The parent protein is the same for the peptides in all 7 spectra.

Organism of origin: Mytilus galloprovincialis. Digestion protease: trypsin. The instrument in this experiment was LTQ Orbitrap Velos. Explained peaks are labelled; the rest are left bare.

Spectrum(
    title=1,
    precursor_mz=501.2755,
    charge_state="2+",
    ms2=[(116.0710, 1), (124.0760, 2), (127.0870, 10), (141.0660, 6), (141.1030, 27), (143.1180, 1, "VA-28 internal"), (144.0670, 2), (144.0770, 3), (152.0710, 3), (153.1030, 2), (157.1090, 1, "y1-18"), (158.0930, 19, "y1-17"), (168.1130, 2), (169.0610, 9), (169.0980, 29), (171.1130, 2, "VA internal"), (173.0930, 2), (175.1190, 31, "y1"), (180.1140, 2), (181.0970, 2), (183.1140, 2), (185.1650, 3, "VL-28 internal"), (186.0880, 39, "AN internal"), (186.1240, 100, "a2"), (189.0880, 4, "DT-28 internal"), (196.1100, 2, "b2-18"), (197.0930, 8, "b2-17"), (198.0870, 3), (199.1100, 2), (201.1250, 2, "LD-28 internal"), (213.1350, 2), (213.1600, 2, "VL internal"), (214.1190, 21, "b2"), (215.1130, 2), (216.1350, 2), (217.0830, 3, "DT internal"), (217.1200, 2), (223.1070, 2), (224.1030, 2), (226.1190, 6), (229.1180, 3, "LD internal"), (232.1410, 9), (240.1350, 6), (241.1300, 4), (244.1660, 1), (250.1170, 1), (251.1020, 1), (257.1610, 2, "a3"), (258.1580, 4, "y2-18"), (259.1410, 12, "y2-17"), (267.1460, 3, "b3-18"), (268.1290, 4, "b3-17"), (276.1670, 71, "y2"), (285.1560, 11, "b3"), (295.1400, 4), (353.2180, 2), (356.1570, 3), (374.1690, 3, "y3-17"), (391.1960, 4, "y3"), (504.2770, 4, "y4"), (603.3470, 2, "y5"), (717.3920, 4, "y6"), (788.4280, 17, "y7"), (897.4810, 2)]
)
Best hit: NVANVLDTR [high]

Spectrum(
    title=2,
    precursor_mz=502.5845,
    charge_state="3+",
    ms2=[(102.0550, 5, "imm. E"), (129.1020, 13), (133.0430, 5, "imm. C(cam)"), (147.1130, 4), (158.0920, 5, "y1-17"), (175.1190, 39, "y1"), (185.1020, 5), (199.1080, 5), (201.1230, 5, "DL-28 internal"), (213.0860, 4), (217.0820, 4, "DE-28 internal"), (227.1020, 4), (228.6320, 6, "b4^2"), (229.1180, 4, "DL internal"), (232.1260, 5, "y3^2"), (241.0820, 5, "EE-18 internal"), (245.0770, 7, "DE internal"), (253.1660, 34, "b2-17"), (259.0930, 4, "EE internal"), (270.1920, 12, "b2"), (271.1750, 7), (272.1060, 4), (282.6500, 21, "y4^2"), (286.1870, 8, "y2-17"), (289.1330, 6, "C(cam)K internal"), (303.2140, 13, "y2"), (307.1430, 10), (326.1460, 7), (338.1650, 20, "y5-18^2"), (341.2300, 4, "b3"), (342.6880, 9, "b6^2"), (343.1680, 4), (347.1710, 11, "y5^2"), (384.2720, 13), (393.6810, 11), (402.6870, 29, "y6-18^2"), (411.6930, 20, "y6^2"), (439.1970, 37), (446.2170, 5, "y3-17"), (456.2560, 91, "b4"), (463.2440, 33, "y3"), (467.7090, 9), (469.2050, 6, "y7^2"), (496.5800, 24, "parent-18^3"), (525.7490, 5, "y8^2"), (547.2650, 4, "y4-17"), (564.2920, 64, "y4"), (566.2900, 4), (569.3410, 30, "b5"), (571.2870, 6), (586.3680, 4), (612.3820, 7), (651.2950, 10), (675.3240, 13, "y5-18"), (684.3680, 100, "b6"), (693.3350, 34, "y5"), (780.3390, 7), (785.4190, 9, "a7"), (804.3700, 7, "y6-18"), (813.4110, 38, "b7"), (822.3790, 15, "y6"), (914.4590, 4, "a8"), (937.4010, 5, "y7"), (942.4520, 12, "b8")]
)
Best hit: IRADLDEETC(cam)KR [high]

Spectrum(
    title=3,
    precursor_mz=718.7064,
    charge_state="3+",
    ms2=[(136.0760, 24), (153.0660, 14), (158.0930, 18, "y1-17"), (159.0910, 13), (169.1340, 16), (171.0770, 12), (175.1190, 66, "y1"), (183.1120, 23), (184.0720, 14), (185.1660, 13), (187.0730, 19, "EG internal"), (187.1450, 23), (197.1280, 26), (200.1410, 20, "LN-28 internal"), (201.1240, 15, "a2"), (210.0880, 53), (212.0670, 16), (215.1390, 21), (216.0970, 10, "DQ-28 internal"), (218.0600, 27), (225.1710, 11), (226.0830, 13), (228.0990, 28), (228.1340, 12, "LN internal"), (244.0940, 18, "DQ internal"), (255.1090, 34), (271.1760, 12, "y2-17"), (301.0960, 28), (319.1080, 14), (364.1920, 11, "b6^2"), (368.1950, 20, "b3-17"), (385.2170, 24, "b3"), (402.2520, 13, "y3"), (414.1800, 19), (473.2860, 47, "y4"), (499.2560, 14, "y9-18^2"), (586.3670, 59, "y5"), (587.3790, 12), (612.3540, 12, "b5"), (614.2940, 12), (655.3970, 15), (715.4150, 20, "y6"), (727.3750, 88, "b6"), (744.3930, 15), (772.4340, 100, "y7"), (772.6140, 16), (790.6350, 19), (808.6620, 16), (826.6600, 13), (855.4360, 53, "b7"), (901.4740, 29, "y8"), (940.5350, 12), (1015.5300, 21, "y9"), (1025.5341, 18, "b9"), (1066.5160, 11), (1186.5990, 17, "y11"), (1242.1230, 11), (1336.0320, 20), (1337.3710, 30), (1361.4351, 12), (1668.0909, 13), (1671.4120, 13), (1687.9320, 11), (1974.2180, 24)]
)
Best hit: IDRLNDQLGNNEGELANLR [high]

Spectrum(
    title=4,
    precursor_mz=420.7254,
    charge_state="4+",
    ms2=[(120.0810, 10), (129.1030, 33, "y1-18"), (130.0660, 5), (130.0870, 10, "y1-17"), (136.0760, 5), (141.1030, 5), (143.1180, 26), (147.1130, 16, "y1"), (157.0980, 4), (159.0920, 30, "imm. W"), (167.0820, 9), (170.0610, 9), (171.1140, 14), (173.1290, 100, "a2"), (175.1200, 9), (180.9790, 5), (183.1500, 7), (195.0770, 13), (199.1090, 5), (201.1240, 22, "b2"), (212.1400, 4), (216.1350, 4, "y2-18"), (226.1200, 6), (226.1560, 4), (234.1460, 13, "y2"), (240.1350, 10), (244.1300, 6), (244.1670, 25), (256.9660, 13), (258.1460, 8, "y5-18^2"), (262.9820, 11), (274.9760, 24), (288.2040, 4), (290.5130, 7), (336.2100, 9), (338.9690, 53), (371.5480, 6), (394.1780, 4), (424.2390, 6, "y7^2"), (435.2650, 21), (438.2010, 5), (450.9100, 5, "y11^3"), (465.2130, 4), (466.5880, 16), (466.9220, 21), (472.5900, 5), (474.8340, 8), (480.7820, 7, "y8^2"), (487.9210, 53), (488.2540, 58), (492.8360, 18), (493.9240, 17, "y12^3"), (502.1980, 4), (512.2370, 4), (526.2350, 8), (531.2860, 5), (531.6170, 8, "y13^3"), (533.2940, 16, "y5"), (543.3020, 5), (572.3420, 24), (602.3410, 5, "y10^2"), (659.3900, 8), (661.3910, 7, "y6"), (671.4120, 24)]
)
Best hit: SIEM(ox)KDIWKGEISK [high]

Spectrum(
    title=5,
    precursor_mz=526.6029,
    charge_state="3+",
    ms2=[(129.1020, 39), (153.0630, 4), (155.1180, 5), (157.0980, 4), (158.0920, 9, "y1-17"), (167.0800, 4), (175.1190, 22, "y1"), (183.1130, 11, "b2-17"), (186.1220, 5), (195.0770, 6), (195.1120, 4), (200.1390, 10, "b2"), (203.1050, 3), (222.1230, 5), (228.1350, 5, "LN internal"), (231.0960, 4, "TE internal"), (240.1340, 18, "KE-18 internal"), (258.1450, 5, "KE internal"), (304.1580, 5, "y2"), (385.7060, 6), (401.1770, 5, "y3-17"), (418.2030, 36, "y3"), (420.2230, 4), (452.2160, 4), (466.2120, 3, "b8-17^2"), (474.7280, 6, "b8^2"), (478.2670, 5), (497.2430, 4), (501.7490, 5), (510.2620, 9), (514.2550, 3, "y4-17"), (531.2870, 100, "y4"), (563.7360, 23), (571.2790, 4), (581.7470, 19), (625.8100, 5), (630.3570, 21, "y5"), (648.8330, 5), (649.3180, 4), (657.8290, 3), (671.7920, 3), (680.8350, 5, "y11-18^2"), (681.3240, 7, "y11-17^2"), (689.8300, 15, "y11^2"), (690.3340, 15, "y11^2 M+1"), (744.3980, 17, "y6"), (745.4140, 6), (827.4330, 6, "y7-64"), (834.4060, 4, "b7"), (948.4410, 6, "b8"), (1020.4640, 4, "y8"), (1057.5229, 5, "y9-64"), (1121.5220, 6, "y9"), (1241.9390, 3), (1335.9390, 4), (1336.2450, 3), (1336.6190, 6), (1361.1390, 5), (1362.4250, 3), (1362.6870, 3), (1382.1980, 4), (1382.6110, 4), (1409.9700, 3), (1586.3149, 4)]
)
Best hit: AKEKTEM(ox)NVLNER [high]

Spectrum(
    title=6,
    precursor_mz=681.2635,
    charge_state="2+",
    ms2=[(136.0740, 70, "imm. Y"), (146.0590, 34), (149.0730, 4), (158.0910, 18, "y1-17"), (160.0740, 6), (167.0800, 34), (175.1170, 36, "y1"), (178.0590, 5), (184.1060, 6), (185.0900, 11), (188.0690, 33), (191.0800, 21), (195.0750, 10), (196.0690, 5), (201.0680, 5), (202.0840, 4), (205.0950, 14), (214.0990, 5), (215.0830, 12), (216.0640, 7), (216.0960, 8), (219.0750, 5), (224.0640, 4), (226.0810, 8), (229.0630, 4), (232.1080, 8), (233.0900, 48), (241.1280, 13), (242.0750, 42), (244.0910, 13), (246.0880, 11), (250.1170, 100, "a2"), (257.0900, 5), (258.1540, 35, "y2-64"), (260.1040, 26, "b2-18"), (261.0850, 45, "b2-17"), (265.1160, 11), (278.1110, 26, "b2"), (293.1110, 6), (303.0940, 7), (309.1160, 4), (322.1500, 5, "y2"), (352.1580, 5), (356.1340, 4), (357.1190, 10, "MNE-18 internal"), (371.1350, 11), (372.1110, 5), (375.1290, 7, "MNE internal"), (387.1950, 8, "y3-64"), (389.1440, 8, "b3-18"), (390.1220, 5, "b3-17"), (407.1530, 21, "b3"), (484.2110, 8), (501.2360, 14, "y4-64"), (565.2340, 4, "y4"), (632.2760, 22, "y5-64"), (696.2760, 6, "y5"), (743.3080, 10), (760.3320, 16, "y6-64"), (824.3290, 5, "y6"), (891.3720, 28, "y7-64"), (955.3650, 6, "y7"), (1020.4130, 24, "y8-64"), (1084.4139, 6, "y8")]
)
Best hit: NYEMQMNEM(ox)R [fairly high]

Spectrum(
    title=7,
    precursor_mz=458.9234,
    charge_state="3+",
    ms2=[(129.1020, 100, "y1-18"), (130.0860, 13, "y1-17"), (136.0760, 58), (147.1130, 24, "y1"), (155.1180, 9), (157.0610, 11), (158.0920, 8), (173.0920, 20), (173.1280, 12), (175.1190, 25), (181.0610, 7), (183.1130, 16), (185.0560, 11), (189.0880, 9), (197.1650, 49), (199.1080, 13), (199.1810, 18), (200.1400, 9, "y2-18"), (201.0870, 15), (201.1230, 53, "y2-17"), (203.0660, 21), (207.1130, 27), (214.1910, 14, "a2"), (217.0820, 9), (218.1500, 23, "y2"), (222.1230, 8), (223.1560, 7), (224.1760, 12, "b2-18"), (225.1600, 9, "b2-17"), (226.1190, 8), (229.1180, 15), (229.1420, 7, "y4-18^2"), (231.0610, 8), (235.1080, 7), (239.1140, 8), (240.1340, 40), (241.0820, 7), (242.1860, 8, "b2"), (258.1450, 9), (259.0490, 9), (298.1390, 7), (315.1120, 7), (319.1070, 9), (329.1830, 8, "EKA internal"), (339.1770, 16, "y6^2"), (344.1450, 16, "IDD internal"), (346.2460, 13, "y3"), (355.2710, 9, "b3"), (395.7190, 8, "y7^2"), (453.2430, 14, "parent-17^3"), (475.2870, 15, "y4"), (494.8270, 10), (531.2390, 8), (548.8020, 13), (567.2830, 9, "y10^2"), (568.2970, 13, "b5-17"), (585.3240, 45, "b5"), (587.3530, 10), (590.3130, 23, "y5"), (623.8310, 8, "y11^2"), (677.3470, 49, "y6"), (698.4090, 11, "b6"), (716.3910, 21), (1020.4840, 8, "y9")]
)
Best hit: KIIDDLSDEKAK [high]

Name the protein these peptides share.
Uncharacterized protein (MGAL_10B077567, A0A8B6HIW0).

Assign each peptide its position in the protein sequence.
NVANVLDTR (70-78), AKEKTEMNVLNER (79-91), KIIDDLSDEKAK (140-151), IDRLNDQLGNNEGELANLR (184-202), IRADLDEETCKR (229-240), SIEMKDIWKGEISK (277-290), NYEMQMNEMR (313-322).

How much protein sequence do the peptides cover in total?
89 of its 599 residues (15%).